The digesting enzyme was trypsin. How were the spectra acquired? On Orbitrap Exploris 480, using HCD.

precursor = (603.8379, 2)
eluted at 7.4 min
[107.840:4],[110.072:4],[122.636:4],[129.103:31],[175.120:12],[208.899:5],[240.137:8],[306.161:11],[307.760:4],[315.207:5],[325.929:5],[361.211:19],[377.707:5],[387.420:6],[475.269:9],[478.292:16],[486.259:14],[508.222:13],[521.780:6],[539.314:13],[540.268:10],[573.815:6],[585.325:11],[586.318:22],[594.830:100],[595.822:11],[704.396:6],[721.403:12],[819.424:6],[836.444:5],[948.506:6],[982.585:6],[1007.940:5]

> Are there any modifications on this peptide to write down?
Nope.

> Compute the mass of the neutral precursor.
M = (m/z − 1.00728) × 2 = 1205.661 Da.

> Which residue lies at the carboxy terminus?
Arginine, symbol R.

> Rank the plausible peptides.
EKLDKDRFR
Confidence: firm, 99%

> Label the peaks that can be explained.
y(1) at 175.120 | b(2)-H2O at 240.137 | y(5)^2 at 361.211 | y(7)^2 at 475.269 | y(3) at 478.292 | b(4) at 486.259 | y(8)^2 at 539.314 | parent-H2O^2 at 594.830 | y(6) at 836.444

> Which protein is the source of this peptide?
Phosphoribosylaminoimidazole-succinocarboxamide synthase (purC, A0A8S0W7N9), residues 207 to 215.

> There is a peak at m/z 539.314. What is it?
m/z 539.314 represents y(8)^2, namely the last 8 residues (KLDKDRFR), charge 2+.

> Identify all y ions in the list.
y1, y3, y5, y6, y7 and y8.

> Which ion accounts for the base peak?
The signal at m/z 594.830 corresponds to parent-H2O^2, namely the whole peptide after loss of water.